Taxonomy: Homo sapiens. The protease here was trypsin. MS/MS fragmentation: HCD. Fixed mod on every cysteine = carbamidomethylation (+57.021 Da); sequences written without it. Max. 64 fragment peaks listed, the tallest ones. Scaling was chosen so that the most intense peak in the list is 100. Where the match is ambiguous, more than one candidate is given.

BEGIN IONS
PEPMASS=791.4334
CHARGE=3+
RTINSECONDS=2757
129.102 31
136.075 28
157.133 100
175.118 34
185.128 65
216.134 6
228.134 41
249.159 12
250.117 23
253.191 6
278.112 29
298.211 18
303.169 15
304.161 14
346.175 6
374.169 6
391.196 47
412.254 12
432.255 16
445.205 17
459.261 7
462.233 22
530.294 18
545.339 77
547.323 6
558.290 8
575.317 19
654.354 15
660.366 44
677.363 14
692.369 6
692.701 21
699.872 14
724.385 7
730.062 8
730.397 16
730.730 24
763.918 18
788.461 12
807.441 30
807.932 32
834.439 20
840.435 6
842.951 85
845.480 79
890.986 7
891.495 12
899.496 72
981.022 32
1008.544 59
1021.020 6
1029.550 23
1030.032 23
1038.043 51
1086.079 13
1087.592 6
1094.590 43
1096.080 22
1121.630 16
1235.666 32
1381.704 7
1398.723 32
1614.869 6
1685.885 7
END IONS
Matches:
- AILNYIASKYNLYGKDIKER [almost certain, 99%]
Modifications: none
Calculated mass: 2371.2900 Da
Mass error: -4.9 ppm
Matched intensity: 81%
Bonds covered: 18 of 19
Precursor neutral mass: 2371.278 Da
Stretches of unproven order: A1-I2
Peaks accounted for: 175.118 (y(1)+), 304.161 (y(2)+), 432.255 (y(3)+), 545.339 (y(4)+), 660.366 (y(5)+), 788.461 (y(6)+), 845.480 (y(7)+), 1008.544 (y(8)+), 1121.630 (y(9)+), 1235.666 (y(10)+), 1398.723 (y(11)+), 699.872 (y(11)++), 763.918 (y(12)++), 807.441 (y(13)++), 842.951 (y(14)++), 899.496 (y(15)++), 981.022 (y(16)++), 1038.043 (y(17)++), 692.369 (y(17)+++), 1094.590 (y(18)++), 730.062 (y(18)+++), 185.128 (b(2)+), 298.211 (b(3)+), 412.254 (b(4)+), 575.317 (b(5)+), 1381.704 (y(11)-NH3+), 834.439 (y(14)-NH3++), 890.986 (y(15)-NH3++), 1086.079 (y(18)-NH3++), 558.290 (b(5)-NH3+), 157.133 (a(2)+), 547.323 (a(5)+), 216.134 (int(SK)), 228.134 (int(LN)), 250.117 (int(NY-CO)), 278.112 (int(NY)), 391.196 (int(LNY)), 462.233 (int(NYIA)), 136.075 (imm(Y)), 730.397 (y(18)+++ isotope), 730.730 (y(18)+++ 2nd isotope), 891.495 (y(15)-NH3++ isotope)